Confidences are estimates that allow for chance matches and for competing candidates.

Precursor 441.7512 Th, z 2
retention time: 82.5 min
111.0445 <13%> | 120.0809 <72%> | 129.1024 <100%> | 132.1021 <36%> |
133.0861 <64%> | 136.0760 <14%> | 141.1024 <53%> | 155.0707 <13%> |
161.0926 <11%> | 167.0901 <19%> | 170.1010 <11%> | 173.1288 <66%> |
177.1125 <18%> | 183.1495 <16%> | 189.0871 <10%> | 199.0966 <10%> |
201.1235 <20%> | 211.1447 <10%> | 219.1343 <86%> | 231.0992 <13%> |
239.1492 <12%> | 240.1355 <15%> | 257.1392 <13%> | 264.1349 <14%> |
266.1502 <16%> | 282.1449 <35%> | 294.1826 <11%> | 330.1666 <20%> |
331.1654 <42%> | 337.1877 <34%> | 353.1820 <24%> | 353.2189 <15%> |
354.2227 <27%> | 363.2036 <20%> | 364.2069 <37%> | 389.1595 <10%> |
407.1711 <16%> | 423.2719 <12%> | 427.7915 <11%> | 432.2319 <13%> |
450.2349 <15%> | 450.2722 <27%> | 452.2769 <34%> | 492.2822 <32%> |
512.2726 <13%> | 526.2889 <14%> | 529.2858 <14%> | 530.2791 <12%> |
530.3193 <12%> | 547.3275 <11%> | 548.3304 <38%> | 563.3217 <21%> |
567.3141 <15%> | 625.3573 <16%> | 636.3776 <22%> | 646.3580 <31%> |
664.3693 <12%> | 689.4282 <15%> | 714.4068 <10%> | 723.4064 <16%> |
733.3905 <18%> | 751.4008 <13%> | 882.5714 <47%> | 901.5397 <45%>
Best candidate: APPSPLTSL (prob. 95%)
PTMs: none
Monoisotopic mass: 881.4858 Da
Precursor error: +2.3 ppm
Bond coverage: 7 of 8
From protein: EMILIN-3 (EMILIN3, Q9NT22)
Protein positions: 289-297
Measured neutral mass: 881.488 Da
Residues whose order the peaks leave open: A1-P2
Peak identities: y1 132.1021 | a2 141.1024 | y2-H2O 201.1235 | y2 219.1343 | int PPS-H2O 264.1349 | b3 266.1502 | int PPS 282.1449 | b4 353.1820 | b5 450.2349 | int PPSPL 492.2822 | y5 530.3193 | b6 563.3217 | b7-H2O 646.3580 | b7 664.3693 | y7 714.4068 | a8 723.4064 | b8-H2O 733.3905 | b8 751.4008
Likely also present: APALPPPAF, 2+, precursor 440.75. Ions: b3 240.1355 | b4 353.2189 | b5 450.2722 | b6 547.3275

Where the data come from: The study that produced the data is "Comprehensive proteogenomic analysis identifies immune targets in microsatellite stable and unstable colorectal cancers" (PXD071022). The sample was prepared from Homo sapiens. Sample details: material: primary tumor tissue (colon); clinical group: gastrointestinal stromal tumor; extract: HLA class I peptides (W6/32 immunoprecipitation). These are peptides measured without any protease digest. What were the spectra measured on? Orbitrap Ascend.